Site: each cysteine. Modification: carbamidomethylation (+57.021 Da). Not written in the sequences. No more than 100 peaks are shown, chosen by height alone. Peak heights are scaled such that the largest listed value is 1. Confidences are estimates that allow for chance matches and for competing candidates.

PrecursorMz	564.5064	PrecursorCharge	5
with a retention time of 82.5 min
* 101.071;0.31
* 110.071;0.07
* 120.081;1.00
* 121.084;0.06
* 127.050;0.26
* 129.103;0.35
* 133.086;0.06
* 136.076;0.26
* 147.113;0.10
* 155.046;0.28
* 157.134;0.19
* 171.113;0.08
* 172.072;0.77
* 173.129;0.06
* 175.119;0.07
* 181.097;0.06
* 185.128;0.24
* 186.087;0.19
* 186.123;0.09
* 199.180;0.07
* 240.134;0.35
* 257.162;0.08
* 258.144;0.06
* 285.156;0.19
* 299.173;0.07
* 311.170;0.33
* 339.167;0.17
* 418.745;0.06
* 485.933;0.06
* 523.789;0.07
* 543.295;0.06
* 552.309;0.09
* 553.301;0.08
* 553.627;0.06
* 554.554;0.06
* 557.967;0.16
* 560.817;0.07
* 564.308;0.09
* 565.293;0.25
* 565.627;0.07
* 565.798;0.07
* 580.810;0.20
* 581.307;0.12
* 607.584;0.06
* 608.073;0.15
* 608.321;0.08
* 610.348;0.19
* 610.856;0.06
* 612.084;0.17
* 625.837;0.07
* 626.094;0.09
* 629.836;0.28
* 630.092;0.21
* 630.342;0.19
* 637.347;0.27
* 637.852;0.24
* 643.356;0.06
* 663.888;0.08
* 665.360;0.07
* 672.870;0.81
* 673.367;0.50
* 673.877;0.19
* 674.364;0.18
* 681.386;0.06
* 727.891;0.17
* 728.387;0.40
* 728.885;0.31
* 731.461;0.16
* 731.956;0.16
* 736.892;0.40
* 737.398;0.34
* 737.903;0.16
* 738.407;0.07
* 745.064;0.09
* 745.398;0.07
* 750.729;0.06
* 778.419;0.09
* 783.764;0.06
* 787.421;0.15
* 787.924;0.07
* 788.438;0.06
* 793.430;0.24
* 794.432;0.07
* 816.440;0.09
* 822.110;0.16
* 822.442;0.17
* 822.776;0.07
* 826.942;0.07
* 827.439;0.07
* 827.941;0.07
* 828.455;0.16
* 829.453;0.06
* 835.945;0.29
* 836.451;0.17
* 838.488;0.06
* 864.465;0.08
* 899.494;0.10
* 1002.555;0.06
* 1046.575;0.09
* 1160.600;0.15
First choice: GNLANVIRYFPTQALNFAFKDKYK (high)
Modified residues: none | Calculated monoisotopic mass: 2817.4966 Da | Precursor error: -0.4 ppm | Bond coverage: 17 of 23
Fragment ions: 147.113 = y1; 553.301 = y4; 681.386 = y5; 828.455 = y6; 899.494 = y7; 1046.575 = y8; 523.789 = y8^2; 1160.600 = y9; 580.810 = y9^2; 637.347 = y10^2; 672.870 = y11^2; 736.892 = y12^2; 787.421 = y13^2; 835.945 = y14^2; 750.729 = y18^3; 783.764 = y19^3; 172.072 = b2; 285.156 = b3; 838.488 = b8; 129.103 = y1-H2O; 727.891 = y12-H2O^2; 728.387 = y12-NH3^2; 778.419 = y13-H2O^2; 826.942 = y14-H2O^2; 155.046 = b2-NH3; 339.167 = b4-NH3; 665.360 = b7-NH3; 257.162 = a3; 157.134 = internal-LA-CO; 185.128 = internal-LA; 186.087 = internal-AN; 299.173 = internal-NLA; 101.071 = Imm-Q; 120.081 = Imm-F; 136.076 = Imm-Y; 121.084 = Imm-F isotope; 581.307 = y9^2 isotope; 637.852 = y10^2 isotope; 673.367 = y11^2 isotope; 728.885 = y12-NH3^2 isotope; 737.398 = y12^2 isotope; 737.903 = y12^2 2nd isotope; 738.407 = y12^2 3rd isotope; 787.924 = y13^2 isotope; 827.439 = y14-H2O^2 isotope; 827.941 = y14-H2O^2 2nd isotope; 829.453 = y6 isotope; 836.451 = y14^2 isotope

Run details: Organism: Homo sapiens. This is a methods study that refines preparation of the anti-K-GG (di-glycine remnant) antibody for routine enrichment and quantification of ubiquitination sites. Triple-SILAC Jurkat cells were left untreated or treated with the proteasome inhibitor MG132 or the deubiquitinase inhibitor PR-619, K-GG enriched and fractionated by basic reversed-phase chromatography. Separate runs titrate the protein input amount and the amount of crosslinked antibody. Experimental condition: extract: K-GG peptide immunoprecipitation; treatment: none. Digestion enzyme: trypsin. Fragmentation = HCD.